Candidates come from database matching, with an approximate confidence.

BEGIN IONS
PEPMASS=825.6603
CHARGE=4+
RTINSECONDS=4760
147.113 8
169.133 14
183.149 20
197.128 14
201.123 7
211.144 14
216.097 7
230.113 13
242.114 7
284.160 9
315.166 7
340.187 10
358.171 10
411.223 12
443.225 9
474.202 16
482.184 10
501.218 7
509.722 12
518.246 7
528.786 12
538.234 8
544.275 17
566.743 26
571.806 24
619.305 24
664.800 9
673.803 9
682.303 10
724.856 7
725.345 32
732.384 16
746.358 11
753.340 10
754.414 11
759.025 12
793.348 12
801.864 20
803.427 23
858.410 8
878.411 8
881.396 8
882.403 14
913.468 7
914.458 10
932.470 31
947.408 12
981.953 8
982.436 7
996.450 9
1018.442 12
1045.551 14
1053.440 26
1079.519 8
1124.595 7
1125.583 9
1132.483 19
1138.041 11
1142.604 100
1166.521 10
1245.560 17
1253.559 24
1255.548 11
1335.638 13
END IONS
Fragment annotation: {"y1": 147.113, "VP-CO internal": 169.133, "PL-CO internal": 183.149, "VP internal": 197.128, "PL internal": 211.144, "TN internal": 216.097, "TQ internal": 230.113, "TNV internal": 315.166, "PLE internal": 340.187, "TQQ internal": 358.171, "PLEA internal": 411.223, "b8++": 474.202, "b9++": 509.722, "b4": 518.246, "b10++": 538.234, "b11++": 566.743, "y10++": 571.806, "y5": 619.305, "b13-H2O++": 664.800, "b13++": 673.803, "y6": 732.384, "b15-NH3++": 793.348, "b15++": 801.864, "y7": 803.427, "b16++": 858.410, "b17-NH3++": 878.411, "y8-H2O": 914.458, "y8": 932.470, "b8": 947.408, "b9": 1018.442, "y9": 1045.551, "b21++": 1079.519, "y10-H2O": 1124.595, "y10-NH3": 1125.583, "b11": 1132.483, "y10": 1142.604, "b12": 1245.560}
Proposed sequence: [Carbamyl]-HTHVQDGEAGGITQQIGATNVPLEAINEQTK
Estimated probability: 80%
Also possible: none of these 20%

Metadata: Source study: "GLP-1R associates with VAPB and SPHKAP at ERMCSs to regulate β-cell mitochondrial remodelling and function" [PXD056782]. The sample originates from Rattus norvegicus. Conditions of this sample: material: beta cell line (insulinoma cells); extract: anti-FLAG co-immunoprecipitate, on-bead tryptic digest. The sample was digested using trypsin. How were the spectra acquired? On Q Exactive, using HCD.